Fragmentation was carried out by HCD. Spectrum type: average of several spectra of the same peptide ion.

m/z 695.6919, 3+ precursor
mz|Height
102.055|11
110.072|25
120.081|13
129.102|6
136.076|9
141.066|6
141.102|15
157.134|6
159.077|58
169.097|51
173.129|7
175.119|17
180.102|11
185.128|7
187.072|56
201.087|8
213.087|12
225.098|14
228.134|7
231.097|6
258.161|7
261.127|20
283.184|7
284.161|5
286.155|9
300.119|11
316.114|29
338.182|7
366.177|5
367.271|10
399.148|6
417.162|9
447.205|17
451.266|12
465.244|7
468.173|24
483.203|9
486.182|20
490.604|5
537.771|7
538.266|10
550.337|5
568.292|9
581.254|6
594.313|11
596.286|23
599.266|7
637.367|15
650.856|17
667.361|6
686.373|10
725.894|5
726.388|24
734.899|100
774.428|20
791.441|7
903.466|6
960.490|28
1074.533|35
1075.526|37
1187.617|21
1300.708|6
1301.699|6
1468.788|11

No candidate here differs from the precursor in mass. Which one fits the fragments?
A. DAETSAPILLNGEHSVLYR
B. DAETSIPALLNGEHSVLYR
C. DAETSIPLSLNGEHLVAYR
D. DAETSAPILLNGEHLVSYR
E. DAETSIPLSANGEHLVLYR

DAETSIPALLNGEHSVLYR (B).

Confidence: very strong
Matched peaks:
102.055,imm(E)
110.072,imm(H)
136.076,imm(Y)
141.102,PA-CO internal
157.134,AL-CO internal
159.077,a2
169.097,PA internal
175.119,y1
185.128,AL internal
187.072,b2
201.087,AE internal
213.087,ET-H2O internal
225.098,HS internal
228.134,LN internal
231.097,ET internal
316.114,b3
338.182,y2
399.148,b4-H2O
417.162,b4
451.266,y3
486.182,b5-H2O
537.771,y9^2+
550.337,y4
594.313,y10^2+
599.266,b6-H2O
637.367,y5
650.856,y11^2+
686.373,y12^2+
725.894,y13-H2O^2+
726.388,y13-NH3^2+
734.899,y13^2+
774.428,y6
791.441,y14^2+
903.466,y7
960.490,y8
1074.533,y9
1075.526,y9 isotope
1187.617,y10
1300.708,y11
1301.699,y11 isotope
1468.788,y13